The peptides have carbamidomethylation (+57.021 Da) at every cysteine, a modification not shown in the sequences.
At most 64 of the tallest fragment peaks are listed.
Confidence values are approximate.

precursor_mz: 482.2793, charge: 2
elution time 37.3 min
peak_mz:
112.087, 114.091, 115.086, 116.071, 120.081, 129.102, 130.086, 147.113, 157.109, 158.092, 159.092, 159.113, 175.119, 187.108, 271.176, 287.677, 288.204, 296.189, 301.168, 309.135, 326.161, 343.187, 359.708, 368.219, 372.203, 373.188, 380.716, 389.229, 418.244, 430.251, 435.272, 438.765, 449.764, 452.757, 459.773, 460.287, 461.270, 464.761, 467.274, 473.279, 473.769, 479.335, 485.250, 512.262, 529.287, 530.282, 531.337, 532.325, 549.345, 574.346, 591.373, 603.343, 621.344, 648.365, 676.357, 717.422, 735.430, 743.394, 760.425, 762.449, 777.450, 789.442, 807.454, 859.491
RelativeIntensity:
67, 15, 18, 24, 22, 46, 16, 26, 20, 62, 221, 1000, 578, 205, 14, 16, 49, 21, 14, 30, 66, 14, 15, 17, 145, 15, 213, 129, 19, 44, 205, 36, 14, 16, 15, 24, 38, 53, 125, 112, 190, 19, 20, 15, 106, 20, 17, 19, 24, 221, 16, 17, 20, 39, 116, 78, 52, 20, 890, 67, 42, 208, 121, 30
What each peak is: y1 175.12, y2 288.20, y3 435.27, y4 591.37, y4++ 296.19, y5 777.45, y5++ 389.23, y6++ 438.77, b2 187.11, b3 373.19, b4 529.29, b5 676.36, b6 789.44, y1-H2O 157.11, y1-NH3 158.09, y2-NH3 271.18, y3-NH3 418.24, y4-NH3 574.35, y4-NH3++ 287.68, y5-NH3 760.43, y5-NH3++ 380.72, y6-NH3 859.49, y6-NH3++ 430.25, b4-NH3 512.26, a2 159.11, a5 648.37, p-H2O++ 473.28, p-NH3++ 473.77, internal WR 343.19, internal WRFL 603.34, immonium R-NH3 112.09, immonium F 120.08, immonium W 159.09
Putative peptide: SVWRFLR
Match probability: 0.99
Molecular formula: C46H70N14O9; Calculated mass: 962.5450 Da; Matched intensity: 81%; Observed mass: 962.544 Da

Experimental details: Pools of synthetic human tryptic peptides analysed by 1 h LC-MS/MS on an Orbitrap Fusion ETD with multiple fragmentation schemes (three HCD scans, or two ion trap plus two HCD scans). Conditions of this sample: run type: standard. Fragmentation type: HCD. The sample consists of synthetic peptides.